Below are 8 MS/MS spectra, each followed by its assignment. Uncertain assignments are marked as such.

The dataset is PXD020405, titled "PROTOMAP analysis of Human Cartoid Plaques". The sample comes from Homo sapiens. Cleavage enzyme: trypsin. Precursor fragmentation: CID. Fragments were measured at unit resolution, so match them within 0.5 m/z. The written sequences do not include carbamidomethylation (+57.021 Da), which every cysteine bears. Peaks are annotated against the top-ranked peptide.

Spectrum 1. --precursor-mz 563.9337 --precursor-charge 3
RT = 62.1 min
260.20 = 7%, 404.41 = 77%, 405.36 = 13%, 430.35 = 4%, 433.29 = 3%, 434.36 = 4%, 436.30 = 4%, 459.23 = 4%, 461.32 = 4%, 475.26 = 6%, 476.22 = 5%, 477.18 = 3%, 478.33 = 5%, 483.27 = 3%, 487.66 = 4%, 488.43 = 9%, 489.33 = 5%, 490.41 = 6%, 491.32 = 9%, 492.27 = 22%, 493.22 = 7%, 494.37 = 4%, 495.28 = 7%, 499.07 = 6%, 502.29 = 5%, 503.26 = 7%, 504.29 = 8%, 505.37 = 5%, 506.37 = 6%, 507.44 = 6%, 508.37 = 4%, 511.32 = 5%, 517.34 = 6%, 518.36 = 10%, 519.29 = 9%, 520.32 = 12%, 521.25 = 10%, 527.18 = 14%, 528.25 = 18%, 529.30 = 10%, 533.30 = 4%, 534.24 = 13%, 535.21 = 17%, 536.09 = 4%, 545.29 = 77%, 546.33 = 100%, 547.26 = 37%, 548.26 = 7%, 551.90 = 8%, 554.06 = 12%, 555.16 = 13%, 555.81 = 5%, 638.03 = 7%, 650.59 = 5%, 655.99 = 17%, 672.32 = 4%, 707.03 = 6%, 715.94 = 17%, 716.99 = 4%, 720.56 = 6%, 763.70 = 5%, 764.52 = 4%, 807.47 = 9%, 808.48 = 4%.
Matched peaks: 260.20 y2, 518.36 y4, 527.18 y8++, 655.99 y10++, 715.94 b11++
Peptide candidates:
  YSQ(deam)KEDKYEEEIK	0.70
Neutral mass: 1688.779 Da

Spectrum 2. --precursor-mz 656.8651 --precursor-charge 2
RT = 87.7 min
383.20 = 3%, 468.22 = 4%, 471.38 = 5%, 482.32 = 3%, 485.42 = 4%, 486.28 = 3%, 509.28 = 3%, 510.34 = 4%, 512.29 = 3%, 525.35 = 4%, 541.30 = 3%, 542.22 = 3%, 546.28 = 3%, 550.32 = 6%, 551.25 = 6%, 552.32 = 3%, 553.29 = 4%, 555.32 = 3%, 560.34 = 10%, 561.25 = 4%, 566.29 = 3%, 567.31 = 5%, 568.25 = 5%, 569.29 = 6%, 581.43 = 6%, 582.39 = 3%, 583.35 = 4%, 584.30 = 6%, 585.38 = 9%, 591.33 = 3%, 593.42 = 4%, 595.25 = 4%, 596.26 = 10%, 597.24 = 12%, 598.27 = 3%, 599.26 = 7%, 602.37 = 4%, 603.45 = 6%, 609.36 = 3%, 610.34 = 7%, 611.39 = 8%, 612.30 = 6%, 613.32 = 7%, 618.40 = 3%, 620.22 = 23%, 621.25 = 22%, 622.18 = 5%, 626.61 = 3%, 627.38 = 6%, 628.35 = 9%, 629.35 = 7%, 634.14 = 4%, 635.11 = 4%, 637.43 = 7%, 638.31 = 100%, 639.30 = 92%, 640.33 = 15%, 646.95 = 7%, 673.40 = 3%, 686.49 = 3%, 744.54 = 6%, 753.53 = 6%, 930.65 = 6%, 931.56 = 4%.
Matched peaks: 560.34 y5, 673.40 y6, 744.54 y7, 930.65 y9, 383.20 b4, 569.29 b6, 753.53 b8, 551.25 b6-H2O, 552.32 b6-H2O 13C, 561.25 y5 13C, 931.56 y9 13C
Peptide candidates:
  DPAVSVALGQTVR	0.70
Neutral mass: 1311.716 Da

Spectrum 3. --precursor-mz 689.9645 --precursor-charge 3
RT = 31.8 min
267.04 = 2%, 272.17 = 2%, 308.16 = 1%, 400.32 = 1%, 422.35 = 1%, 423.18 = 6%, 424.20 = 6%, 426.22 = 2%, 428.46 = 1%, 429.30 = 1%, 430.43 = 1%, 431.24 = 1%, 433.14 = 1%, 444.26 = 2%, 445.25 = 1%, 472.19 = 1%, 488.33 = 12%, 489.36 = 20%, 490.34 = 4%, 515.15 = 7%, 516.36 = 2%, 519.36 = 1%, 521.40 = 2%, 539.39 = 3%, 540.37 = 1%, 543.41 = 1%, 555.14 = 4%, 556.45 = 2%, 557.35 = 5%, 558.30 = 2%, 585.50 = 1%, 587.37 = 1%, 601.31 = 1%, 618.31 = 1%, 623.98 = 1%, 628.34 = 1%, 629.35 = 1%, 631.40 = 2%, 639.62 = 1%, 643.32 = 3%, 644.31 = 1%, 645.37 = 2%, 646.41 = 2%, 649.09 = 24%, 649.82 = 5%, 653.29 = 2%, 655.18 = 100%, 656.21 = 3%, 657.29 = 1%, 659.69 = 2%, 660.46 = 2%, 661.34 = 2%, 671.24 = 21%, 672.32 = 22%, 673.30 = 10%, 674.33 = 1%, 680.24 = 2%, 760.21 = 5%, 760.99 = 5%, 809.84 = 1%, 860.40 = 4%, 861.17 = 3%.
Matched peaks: 860.40 b9, 488.33 b10++, 557.35 y5-H2O
Peptide candidates:
  MAAGNGNEDDCWNGKGKSR selected as M+1	0.55
Neutral mass: 2066.872 Da (M+1 peak)

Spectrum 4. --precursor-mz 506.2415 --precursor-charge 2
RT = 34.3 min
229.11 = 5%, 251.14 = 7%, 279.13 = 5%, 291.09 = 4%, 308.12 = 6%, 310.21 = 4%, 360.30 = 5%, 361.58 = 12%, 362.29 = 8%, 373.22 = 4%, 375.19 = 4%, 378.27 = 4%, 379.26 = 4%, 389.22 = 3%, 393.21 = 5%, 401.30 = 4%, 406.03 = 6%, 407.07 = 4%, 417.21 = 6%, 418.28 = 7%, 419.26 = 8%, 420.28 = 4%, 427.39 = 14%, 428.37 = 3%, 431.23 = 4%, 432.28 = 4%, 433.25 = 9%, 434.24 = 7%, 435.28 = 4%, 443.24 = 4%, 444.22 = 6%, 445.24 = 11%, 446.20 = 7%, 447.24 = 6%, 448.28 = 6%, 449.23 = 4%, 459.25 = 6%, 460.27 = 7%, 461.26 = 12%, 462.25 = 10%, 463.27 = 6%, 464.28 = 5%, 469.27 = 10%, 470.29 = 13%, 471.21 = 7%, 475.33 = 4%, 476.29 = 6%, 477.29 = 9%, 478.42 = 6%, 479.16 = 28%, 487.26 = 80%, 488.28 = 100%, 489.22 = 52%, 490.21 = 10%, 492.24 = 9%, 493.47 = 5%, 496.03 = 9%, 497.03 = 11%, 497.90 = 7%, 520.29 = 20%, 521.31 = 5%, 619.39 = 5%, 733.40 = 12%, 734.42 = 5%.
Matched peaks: 419.26 y4, 520.29 y5, 619.39 y6, 733.40 y7, 279.13 b2, 393.21 b3, 492.24 b4, 401.30 y4-H2O, 375.19 b3-H2O, 251.14 a2, 521.31 y5 13C, 734.42 y7 13C
Peptide candidates:
  DYNVTANSK	0.75
Neutral mass: 1010.468 Da

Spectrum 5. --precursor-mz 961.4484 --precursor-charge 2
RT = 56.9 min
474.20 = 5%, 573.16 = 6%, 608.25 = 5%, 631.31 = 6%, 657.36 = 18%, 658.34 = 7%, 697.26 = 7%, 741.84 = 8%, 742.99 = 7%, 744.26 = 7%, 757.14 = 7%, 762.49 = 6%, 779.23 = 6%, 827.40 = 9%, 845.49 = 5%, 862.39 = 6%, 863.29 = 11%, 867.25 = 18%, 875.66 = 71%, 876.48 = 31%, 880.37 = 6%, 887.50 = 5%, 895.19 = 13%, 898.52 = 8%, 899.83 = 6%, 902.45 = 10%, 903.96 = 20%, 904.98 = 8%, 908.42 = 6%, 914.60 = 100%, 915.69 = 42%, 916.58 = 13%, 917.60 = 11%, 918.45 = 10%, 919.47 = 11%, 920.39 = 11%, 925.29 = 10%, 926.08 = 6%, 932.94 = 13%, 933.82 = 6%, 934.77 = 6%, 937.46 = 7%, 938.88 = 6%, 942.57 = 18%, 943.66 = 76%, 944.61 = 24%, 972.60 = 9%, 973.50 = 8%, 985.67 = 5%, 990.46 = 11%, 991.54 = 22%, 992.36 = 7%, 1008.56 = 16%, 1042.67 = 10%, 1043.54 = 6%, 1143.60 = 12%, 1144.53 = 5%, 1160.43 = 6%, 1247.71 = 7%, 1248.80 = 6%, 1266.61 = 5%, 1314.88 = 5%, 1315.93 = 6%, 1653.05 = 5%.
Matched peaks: 657.36 y7, 914.60 y10, 985.67 y11, 1042.67 y12, 1143.60 y13, 1314.88 y15, 1653.05 y19, 875.66 y20++, 903.96 y21++, 608.25 b7, 880.37 b10, 937.46 b11, 1008.56 b12, 895.19 y21-H2O++, 762.49 b9-NH3, 862.39 b10-H2O, 863.29 b10-NH3, 919.47 b11-H2O, 990.46 b12-H2O, 991.54 b12-NH3, 1247.71 b15-H2O, 658.34 y7 13C, 915.69 y10 13C, 992.36 b12-NH3 13C, 1043.54 y12 13C, 1144.53 y13 13C, 1248.80 b15-H2O 13C
Peptide candidates:
  DGPP(ox)GPAGNTGAP(ox)GSP(ox)GVSGPK	0.65
Neutral mass: 1920.882 Da

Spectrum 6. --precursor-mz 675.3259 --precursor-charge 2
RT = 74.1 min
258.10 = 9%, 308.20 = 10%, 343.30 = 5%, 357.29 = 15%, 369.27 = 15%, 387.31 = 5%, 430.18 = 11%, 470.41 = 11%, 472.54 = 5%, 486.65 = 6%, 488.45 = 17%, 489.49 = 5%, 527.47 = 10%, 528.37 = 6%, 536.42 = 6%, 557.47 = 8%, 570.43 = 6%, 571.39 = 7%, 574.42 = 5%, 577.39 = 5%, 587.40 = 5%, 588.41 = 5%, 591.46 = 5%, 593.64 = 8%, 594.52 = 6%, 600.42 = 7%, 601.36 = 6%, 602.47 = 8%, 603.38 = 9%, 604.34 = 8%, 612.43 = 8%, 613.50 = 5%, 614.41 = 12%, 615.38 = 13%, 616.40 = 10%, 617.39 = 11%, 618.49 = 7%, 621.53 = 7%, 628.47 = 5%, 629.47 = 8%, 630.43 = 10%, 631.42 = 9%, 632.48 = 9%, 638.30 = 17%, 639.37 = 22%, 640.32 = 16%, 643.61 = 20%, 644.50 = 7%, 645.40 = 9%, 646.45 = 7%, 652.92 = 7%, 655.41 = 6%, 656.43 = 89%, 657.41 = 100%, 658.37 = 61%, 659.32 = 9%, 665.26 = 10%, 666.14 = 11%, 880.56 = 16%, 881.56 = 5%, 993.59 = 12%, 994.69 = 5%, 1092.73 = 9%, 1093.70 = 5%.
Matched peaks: 536.42 y4, 665.26 y5, 880.56 y7, 993.59 y8, 1092.73 y9, 258.10 b2, 357.29 b3, 470.41 b4, 557.47 b5, 657.41 a6, 881.56 y7 13C, 994.69 y8 13C, 1093.70 y9 13C
Peptide candidates:
  PCVISQEIM(ox)EK	0.75
Neutral mass: 1348.637 Da

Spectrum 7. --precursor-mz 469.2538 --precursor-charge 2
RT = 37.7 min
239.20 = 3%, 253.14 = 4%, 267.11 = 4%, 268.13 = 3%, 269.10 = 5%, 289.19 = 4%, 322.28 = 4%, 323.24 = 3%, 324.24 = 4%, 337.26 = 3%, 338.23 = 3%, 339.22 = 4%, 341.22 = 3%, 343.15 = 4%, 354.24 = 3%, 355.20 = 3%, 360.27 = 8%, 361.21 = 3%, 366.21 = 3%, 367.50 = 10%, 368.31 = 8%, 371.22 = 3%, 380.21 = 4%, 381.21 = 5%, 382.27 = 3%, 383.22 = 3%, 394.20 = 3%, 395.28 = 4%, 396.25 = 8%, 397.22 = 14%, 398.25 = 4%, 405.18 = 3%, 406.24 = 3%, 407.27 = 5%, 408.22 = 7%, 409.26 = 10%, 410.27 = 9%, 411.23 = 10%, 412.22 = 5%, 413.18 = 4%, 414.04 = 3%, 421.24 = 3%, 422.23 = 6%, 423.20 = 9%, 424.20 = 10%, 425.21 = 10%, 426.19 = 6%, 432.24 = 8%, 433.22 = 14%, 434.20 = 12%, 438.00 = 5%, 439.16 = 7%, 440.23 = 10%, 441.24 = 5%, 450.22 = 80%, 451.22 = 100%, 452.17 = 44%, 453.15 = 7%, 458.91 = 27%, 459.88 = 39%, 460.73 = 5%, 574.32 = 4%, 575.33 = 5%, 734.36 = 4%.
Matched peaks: -
Peptide candidates: not identified
Neutral mass: 936.493 Da

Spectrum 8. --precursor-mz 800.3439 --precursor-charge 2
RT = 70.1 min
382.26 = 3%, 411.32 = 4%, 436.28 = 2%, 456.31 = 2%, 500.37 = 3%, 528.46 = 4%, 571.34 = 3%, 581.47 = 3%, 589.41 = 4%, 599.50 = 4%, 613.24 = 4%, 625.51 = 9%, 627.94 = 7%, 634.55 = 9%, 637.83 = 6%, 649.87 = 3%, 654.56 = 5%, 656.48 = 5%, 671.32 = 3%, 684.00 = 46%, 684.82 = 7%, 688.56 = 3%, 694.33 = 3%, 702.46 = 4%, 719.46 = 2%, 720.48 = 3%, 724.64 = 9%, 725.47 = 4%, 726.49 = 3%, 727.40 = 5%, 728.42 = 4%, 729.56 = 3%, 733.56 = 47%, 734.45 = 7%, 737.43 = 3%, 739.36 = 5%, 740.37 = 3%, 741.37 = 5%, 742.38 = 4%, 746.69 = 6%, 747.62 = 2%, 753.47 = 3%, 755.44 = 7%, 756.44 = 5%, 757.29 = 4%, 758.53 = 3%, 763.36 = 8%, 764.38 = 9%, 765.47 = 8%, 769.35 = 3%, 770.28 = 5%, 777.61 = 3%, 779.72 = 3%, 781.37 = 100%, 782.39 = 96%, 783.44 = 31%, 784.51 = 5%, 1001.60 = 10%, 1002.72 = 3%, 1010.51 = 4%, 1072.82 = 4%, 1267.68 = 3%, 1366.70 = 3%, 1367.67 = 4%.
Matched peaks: -
Peptide candidates: unassigned
Neutral mass: 1598.673 Da